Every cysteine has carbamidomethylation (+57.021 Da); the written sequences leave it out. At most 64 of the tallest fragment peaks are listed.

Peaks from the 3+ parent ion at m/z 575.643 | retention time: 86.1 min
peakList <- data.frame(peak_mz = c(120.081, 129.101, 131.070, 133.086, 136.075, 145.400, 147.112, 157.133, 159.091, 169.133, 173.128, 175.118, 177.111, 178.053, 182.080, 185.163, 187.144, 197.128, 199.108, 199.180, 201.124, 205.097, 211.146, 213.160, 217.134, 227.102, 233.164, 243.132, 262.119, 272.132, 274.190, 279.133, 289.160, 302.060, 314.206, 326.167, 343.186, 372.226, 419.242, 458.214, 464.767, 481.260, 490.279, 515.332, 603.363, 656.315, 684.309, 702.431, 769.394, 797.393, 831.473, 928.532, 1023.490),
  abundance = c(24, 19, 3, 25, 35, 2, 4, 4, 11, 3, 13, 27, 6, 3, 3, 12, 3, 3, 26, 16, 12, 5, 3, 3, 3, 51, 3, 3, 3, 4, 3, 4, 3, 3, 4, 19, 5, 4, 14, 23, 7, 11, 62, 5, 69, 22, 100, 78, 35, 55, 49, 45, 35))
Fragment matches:
- y1 +R, 175.118
- y3 +ML, 419.242
- y4 +A, 490.279
- y5 +L, 603.363
- y6 +V, 702.431
- y7 +E, 831.473
- y8 +P, 928.532
- y8++, 464.767
- b2 +WR, 343.186
- b3 +D, 458.214
- b5 +PE, 684.309
- b6 +L, 797.393
- b8 +PE, 1023.490
- a5, 656.315
- a6, 769.394
- int. VL-CO, 185.163
- int. PE-CO, 199.108
- int. LP, 211.146
- int. VL, 213.160
- int. PE, 227.102
- int. EL, 243.132
- int. RD, 272.132
- W immonium, 159.091
Top candidate: WRDPELPEVLAMLR - firm, 99%
Elemental formula: C78H125N21O21S; Backbone bonds with an ion: 10 of 13; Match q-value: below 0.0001; Observed mass: 1723.907 Da; Stretches of unproven order: W1-R2, P4-E5, M12-L13

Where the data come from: Species of origin: Mus musculus. Sample conditions: material: neural stem cell line from fetal forebrain. Digestion was done with trypsin. Instrument for these spectra: Q Exactive.